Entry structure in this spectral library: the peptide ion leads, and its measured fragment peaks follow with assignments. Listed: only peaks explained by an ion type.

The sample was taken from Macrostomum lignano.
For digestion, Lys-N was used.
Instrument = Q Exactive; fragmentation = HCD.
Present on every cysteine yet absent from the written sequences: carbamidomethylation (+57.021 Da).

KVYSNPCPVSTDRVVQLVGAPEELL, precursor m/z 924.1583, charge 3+
mz:101.0717, intensity:49, ann:immonium Q
mz:102.0556, intensity:84, ann:immonium E
mz:132.1022, intensity:129, ann:y1
mz:136.0760, intensity:180, ann:immonium Y
mz:245.1864, intensity:181, ann:y2
mz:355.1619, intensity:35, ann:internal GAPE
mz:356.1457, intensity:1000, ann:internal PEE
mz:372.1760, intensity:35, ann:internal EEL
mz:374.2292, intensity:36, ann:y3
mz:391.2348, intensity:39, ann:b3
mz:427.1824, intensity:41, ann:internal APEE
mz:469.2302, intensity:292, ann:internal PEEL
mz:575.2838, intensity:78, ann:b5-NH3
mz:582.3157, intensity:50, ann:y5-H2O
mz:592.3095, intensity:58, ann:b5
mz:600.3251, intensity:436, ann:y5
mz:849.3909, intensity:48, ann:b7
mz:851.9330, intensity:58, ann:b15^2
mz:915.9633, intensity:122, ann:b16^2
mz:972.5056, intensity:152, ann:b17^2
mz:1022.0386, intensity:123, ann:b18^2
mz:1050.5505, intensity:94, ann:b19^2
mz:1077.5648, intensity:71, ann:b20-NH3^2
mz:1086.0692, intensity:326, ann:b20^2
mz:1199.1158, intensity:36, ann:b22^2
mz:1263.6398, intensity:88, ann:b23^2
Confidence: secure, 99%

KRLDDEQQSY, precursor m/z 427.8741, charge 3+
mz:101.0716, intensity:275, ann:immonium Q
mz:102.0556, intensity:345, ann:immonium E
mz:112.0875, intensity:51, ann:immonium R-NH3
mz:136.0759, intensity:1000, ann:immonium Y
mz:182.0815, intensity:671, ann:y1
mz:248.6481, intensity:56, ann:b4-NH3^2
mz:251.1029, intensity:59, ann:y2-H2O
mz:268.1776, intensity:56, ann:b2-NH3
mz:269.1135, intensity:138, ann:y2
mz:306.1614, intensity:89, ann:b5-NH3^2
mz:314.6746, intensity:79, ann:b5^2
mz:370.1908, intensity:70, ann:b6-H2O^2
mz:379.1942, intensity:58, ann:b6^2
mz:434.2197, intensity:53, ann:b7-H2O^2
mz:434.7125, intensity:85, ann:b7-NH3^2
mz:443.2258, intensity:149, ann:b7^2
mz:498.7419, intensity:37, ann:b8-NH3^2
mz:513.3152, intensity:63, ann:b4
mz:611.3170, intensity:52, ann:b5-NH3
mz:628.3425, intensity:151, ann:b5
mz:739.3748, intensity:54, ann:b6-H2O
mz:740.3638, intensity:38, ann:b6-NH3
mz:757.3873, intensity:99, ann:b6
mz:885.4457, intensity:67, ann:b7
Confidence: secure, 99%

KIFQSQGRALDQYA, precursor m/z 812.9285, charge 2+
mz:101.0716, intensity:160, ann:immonium Q
mz:101.1081, intensity:160, ann:a1
mz:120.0812, intensity:352, ann:immonium F
mz:136.0760, intensity:611, ann:immonium Y
mz:214.1921, intensity:144, ann:a2
mz:216.0983, intensity:88, ann:internal QS
mz:224.1764, intensity:177, ann:b2-H2O
mz:225.1602, intensity:96, ann:b2-NH3
mz:242.1867, intensity:269, ann:b2
mz:244.0933, intensity:231, ann:internal DQ
mz:253.1187, intensity:340, ann:y2
mz:276.1348, intensity:246, ann:internal FQ
mz:361.2600, intensity:129, ann:a3
mz:363.1668, intensity:191, ann:y3-H2O
mz:371.2444, intensity:114, ann:b3-H2O
mz:389.2550, intensity:144, ann:b3
mz:407.1572, intensity:62, ann:internal DQY
mz:500.2899, intensity:59, ann:b4-NH3
mz:565.3287, intensity:66, ann:b10^2
mz:614.3322, intensity:93, ann:b11-NH3^2
mz:622.8422, intensity:529, ann:b11^2
mz:678.3586, intensity:97, ann:b12-NH3^2
mz:686.8716, intensity:383, ann:b12^2
mz:768.4033, intensity:170, ann:b13^2
mz:803.9218, intensity:62, ann:parent-H2O^2
mz:804.4166, intensity:137, ann:parent-NH3^2
mz:893.4490, intensity:194, ann:y8
mz:1003.4980, intensity:364, ann:y9-H2O
mz:1021.5120, intensity:132, ann:y9
mz:1101.6500, intensity:75, ann:a10
mz:1108.5408, intensity:595, ann:y10
mz:1129.6482, intensity:87, ann:b10
mz:1219.5718, intensity:173, ann:y11-NH3
mz:1236.5983, intensity:360, ann:y11
mz:1244.6763, intensity:294, ann:b11
mz:1372.7350, intensity:79, ann:b12
mz:1383.6676, intensity:1000, ann:y12
mz:1496.7510, intensity:236, ann:y13
Confidence: secure, 99%